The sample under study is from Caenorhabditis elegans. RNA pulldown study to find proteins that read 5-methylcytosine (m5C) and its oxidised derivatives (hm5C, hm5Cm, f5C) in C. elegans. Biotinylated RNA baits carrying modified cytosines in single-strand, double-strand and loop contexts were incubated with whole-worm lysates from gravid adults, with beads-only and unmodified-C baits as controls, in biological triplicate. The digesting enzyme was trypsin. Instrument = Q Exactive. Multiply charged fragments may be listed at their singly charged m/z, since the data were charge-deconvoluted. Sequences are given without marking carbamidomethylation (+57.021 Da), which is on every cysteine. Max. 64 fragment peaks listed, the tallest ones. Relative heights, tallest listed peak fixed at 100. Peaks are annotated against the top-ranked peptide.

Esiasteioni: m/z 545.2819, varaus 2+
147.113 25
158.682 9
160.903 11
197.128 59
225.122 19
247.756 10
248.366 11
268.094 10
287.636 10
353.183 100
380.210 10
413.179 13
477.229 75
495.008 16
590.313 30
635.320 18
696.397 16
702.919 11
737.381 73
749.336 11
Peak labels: y1 147.11, y5 477.23, y6 590.31, y7 737.38, b2 225.12, b3 353.18, a2 197.13
Rank 1: [-17.0265]-QIQFLSGGEK 99%
Calculated mass: 1088.5502 Da
Explained intensity: 71%
From protein: Structural maintenance of chromosomes protein 4 (smc-4, Q20060)
Residues: 1274-1283
Organism: Caenorhabditis elegans
Neutral mass: 1088.549 Da
Order not fixed by the main ion series: Q1-I2, S6-E9